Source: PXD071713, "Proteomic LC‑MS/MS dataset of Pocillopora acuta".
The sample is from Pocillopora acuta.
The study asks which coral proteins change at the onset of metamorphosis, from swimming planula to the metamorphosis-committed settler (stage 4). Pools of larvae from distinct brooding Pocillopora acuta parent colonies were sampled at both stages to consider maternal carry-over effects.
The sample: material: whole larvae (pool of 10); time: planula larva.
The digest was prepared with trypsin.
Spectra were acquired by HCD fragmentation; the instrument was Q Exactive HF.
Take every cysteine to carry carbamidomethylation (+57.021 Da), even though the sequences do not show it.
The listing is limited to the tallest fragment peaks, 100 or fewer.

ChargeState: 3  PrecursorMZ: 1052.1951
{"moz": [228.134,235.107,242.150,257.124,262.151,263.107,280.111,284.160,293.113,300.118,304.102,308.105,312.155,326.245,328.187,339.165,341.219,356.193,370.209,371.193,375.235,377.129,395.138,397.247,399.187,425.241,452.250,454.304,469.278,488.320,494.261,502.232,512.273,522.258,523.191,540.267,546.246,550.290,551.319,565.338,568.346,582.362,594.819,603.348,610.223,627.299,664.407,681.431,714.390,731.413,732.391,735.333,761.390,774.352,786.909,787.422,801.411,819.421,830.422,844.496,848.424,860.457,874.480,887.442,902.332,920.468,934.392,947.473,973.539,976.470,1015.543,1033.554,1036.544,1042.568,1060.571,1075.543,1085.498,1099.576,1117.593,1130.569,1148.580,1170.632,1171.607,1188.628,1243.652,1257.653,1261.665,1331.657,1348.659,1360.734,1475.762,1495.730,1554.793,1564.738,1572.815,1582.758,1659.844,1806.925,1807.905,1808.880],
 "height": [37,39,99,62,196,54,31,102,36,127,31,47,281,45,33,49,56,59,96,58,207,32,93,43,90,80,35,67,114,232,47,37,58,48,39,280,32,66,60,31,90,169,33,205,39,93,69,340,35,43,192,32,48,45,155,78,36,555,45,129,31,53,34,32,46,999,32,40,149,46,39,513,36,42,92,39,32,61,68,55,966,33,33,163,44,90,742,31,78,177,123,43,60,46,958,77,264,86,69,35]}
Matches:
1. LVIQQVYESGACFSPDVLDITSEDILSR (confidence 99%)
Formula: C138H220N34O48S
Calculated mass: 3153.5540 Da
Bond coverage: 24 of 27
Specificity: one end was not made by the enzyme
Peaks accounted for:
262.151: y2
375.235: y3
488.320: y4
603.348: y5
732.391: y6
819.421: y7
920.468: y8
1033.554: y9
1148.580: y10
1261.665: y11
1360.734: y12
1475.762: y13
1572.815: y14
786.909: y14²⁺
1659.844: y15
830.422: y15²⁺
1806.925: y16
326.245: b3
454.304: b4
582.362: b5
681.431: b6
844.496: b7
973.539: b8
1060.571: b9
1117.593: b10
1188.628: b11
1348.659: b12
1495.730: b13
1582.758: b14
801.411: y7-H2O
1015.543: y9-H2O
1130.569: y10-H2O
1243.652: y11-H2O
1554.793: y14-H2O
565.338: b5-NH3
664.407: b6-NH3
1042.568: b9-H2O
1099.576: b10-H2O
1171.607: b11-NH3
1564.738: b14-H2O
228.134: int(QV)
235.107: int(FS)
242.150: int(IQ)
257.124: int(QQ)
280.111: int(CF-CO)
293.113: int(YE)
300.118: int(SPD)
308.105: int(CF)
312.155: int(PDV)
328.187: int(DVL)
341.219: int(VIQ)
356.193: int(QQV)
370.209: int(IQQ)
377.129: int(CFS-H2O)
395.138: int(CFS)
399.187: int(SPDV)
425.241: int(PDVL)
469.278: int(VIQQ)
540.267: int(PDVLD)